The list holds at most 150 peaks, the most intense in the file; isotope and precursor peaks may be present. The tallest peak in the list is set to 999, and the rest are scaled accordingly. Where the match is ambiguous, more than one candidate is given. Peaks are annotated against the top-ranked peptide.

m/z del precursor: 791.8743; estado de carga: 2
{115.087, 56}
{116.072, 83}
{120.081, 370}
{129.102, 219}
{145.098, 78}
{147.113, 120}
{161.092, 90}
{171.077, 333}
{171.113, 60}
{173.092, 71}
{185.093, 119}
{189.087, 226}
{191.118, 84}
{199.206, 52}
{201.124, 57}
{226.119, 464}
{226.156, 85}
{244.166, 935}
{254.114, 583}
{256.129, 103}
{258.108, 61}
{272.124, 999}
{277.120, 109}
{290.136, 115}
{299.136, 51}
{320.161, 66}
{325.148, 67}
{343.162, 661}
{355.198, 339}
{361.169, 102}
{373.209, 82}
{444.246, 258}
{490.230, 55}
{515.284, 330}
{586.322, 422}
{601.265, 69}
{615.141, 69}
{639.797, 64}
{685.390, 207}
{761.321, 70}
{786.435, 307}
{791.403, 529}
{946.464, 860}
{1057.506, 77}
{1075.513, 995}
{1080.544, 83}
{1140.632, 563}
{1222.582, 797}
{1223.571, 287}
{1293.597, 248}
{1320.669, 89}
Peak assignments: 147.113 y1 +K; 244.166 y2 +P; 373.209 y3 +E; 444.246 y4 +A; 515.284 y5 +A; 586.322 y6 +A; 685.390 y7 +V; 786.435 y8 +T; 946.464 y9 +C(cam); 1075.513 y10 +E; 1222.582 y11 +F; 1293.597 y12 +A; 189.087 b2 +ST; 290.136 b3 +T; 361.169 b4 +A; 129.102 y1-H2O; 226.156 y2-H2O; 355.198 y3-H2O; 1057.506 y10-H2O; 171.077 b2-H2O; 272.124 b3-H2O; 343.162 b4-H2O; 490.230 b5-H2O; 161.092 a2; 145.098 int(TA-CO); 171.113 int(VA); 173.092 int(TA); 201.124 int(TV); 277.120 int(FE); 320.161 int(TAF); 120.081 imm F
Peptide call: STTAFEC(cam)TVAAAEPK (0.99)
Modified residues: carbamidomethylation on C7; Formula: C67H107N17O25S; Monoisotopic mass: 1581.7345 Da; Precursor mass error: -0.3 ppm; Share of listed intensity explained: 73%; Neutral mass: 1581.734 Da; Residues whose order the peaks leave open: S1-T2

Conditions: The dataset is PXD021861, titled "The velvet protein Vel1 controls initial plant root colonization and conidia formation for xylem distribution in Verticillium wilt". Derived from Verticillium dahliae JR2. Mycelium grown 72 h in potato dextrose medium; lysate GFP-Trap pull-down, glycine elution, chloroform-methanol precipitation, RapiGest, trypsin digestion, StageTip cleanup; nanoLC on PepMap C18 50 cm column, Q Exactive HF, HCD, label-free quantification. Conditions of this sample: strain: JR2; material: mycelium; medium: potato dextrose medium; time: 72 h growth; extract: GFP-Trap affinity pull-down. Digest: trypsin. The instrument in this experiment was Q Exactive HF. Charge deconvolution was applied to those fragments whose charge was readable.